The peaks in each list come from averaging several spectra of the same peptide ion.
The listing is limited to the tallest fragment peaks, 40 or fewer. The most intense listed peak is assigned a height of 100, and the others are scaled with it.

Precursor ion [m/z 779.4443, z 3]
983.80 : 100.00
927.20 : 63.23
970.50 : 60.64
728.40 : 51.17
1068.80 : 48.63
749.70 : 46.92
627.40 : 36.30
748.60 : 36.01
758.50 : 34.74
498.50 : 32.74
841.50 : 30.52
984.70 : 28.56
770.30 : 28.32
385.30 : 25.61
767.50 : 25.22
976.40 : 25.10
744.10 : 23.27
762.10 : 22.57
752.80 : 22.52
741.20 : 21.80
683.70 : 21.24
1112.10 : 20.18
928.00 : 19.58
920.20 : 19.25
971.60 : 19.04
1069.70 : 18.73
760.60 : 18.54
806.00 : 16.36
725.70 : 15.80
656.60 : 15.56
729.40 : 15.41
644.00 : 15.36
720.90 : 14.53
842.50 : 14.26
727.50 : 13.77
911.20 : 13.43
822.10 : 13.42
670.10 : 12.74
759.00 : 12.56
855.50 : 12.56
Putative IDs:
#1 ISGIINQIGENKVEITELPIR (confidence 0.99)
Modifications: none; Calculated monoisotopic mass: 2335.3111 Da; Explained intensity: 66%; Backbone bonds with an ion: 14 of 20
Labelled peaks:
983.80 : 100.00 y17++
927.20 : 63.23 y16++
970.50 : 60.64 y8
728.40 : 51.17 y6
1068.80 : 48.63 y19++
749.70 : 46.92 y13++
627.40 : 36.30 y5
748.60 : 36.01 b14++
758.50 : 34.74 unassigned
498.50 : 32.74 y4
841.50 : 30.52 y7
984.70 : 28.56 unassigned
770.30 : 28.32 unassigned
385.30 : 25.61 y3
767.50 : 25.22 unassigned
976.40 : 25.10 b18++
744.10 : 23.27 unassigned
762.10 : 22.57 unassigned
752.80 : 22.52 unassigned
741.20 : 21.80 unassigned
683.70 : 21.24 unassigned
1112.10 : 20.18 y20++
928.00 : 19.58 unassigned
920.20 : 19.25 b17++
971.60 : 19.04 y8 iso1
1069.70 : 18.73 unassigned
760.60 : 18.54 unassigned
806.00 : 16.36 y14++
725.70 : 15.80 unassigned
656.60 : 15.56 y11++
729.40 : 15.41 y6 iso1
644.00 : 15.36 unassigned
720.90 : 14.53 y12++
842.50 : 14.26 y7 iso1
727.50 : 13.77 unassigned
911.20 : 13.43 b17-H2O++
822.10 : 13.42 unassigned
670.10 : 12.74 unassigned
759.00 : 12.56 unassigned
855.50 : 12.56 b16++

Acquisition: In terms of species, the sample is from Schizosaccharomyces pombe. Method used for fragmentation: CID. Expect fragment mass errors of up to 0.5 m/z.